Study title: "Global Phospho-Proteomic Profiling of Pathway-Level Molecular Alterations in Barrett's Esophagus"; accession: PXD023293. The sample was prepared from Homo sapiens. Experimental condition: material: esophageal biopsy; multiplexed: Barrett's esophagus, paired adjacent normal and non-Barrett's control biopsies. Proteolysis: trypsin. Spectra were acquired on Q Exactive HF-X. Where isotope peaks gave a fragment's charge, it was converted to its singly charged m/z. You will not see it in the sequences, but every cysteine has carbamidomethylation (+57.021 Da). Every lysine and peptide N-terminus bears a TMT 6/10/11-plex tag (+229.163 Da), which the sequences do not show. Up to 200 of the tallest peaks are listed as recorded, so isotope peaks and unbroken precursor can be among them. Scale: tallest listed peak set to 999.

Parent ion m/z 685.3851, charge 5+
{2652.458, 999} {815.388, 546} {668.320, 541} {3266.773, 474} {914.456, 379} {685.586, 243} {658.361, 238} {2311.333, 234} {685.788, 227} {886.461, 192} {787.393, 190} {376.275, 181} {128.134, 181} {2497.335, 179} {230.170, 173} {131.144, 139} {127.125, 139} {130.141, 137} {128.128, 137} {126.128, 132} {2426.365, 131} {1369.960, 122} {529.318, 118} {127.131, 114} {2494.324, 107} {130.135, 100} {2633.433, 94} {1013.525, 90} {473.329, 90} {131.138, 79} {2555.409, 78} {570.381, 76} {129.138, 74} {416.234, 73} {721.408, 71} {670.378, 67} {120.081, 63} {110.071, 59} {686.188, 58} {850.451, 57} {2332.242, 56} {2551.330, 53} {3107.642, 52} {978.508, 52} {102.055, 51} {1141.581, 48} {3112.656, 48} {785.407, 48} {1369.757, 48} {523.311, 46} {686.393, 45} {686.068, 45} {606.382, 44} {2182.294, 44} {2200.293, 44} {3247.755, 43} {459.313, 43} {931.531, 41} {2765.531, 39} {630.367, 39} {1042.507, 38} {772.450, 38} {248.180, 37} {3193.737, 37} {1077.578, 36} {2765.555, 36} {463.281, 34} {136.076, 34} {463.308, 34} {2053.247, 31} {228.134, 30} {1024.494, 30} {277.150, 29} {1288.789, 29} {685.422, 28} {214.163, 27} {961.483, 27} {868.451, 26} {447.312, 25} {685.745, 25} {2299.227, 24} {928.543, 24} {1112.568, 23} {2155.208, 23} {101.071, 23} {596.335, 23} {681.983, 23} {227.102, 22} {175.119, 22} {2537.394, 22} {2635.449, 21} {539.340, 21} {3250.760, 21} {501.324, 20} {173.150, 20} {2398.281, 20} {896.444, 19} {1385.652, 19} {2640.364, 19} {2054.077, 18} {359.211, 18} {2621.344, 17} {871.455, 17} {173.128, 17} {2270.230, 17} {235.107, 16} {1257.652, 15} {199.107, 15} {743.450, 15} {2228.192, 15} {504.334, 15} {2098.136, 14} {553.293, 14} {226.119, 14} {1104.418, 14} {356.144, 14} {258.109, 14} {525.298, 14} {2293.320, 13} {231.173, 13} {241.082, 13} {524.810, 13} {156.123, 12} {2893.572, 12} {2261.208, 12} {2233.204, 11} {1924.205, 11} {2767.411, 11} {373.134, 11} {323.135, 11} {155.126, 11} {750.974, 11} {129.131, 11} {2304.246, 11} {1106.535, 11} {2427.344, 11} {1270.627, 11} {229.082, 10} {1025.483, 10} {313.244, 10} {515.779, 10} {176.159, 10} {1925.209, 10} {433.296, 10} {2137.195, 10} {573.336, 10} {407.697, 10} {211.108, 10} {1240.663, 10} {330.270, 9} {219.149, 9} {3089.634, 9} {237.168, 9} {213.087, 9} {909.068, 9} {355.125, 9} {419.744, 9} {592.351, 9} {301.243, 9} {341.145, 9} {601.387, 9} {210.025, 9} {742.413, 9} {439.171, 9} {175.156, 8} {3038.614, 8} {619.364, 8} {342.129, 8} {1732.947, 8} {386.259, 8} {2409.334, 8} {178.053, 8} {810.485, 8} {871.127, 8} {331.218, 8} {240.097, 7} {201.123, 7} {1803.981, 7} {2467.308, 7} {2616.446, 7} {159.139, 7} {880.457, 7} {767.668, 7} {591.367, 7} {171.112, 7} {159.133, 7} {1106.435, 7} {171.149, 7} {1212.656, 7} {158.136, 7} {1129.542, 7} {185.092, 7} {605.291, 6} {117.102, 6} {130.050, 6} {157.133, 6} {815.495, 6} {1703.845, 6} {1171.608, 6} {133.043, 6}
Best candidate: EGLELPEDEEEKKKMEESK (secure)
Modified residues: only the fixed ones
Chemical formula: C135[13C]20H257N28[15N]5O49S
Calculated monoisotopic mass: 3421.8876 Da
Mass error: +0.4 ppm
Bonds covered: 14 of 18
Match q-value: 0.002
Observed mass: 3421.889 Da
Interpreted peaks: 102.055 = imm E; 126.128 = tag reporter; 127.125 = tag reporter; 127.131 = tag reporter; 128.128 = tag reporter; 128.134 = tag reporter; 129.131 = tag reporter; 129.138 = tag reporter; 130.135 = tag reporter; 130.141 = tag reporter; 131.138 = tag reporter; 131.144 = tag reporter; 230.170 = whole tag; 231.173 = whole tag isotope; 331.218 = a1; 342.129 = int PED; 359.211 = b1; 376.275 = y1; 416.234 = b2; 463.308 = y2; 501.324 = a3; 529.318 = b3; 592.351 = y3; 630.367 = a4; 658.361 = b4; 681.983 = precursor-17^5+; 1112.568 = b8; 1924.205 = y8; 1925.209 = y8 isotope; 2053.247 = y9; 2182.294 = y10; 2293.320 = y11-18; 2311.333 = y11; 2409.334 = y12-17; 2426.365 = y12; 2537.394 = y13-18; 2555.409 = y13; 2635.449 = y14-17; 2652.458 = y14; 2765.531 = y15